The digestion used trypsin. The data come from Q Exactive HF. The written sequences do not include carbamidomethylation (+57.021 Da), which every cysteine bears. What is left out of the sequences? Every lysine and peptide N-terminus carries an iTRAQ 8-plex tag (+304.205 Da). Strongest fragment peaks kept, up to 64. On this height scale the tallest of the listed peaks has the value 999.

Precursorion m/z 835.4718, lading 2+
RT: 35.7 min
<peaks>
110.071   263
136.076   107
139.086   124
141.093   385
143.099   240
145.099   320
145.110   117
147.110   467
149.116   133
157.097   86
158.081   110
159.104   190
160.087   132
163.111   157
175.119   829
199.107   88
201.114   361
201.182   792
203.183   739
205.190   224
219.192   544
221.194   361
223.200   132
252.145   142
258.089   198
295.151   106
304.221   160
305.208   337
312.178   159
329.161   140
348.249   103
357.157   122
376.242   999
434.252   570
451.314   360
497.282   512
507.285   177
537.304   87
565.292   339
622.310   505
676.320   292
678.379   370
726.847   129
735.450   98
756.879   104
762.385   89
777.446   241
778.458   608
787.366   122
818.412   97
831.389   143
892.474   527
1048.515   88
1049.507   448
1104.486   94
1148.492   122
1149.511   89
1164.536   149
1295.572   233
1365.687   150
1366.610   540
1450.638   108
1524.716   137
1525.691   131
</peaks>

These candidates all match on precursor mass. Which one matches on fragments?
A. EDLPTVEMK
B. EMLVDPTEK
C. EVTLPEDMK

Answer: B (EMLVDPTEK).

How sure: confident
Ions assigned: y1+ at 451.314, y4+ at 778.458, b1+ at 434.252, b2+ at 565.292, b3+ at 678.379, b4+ at 777.446, b5+ at 892.474, a2+ at 537.304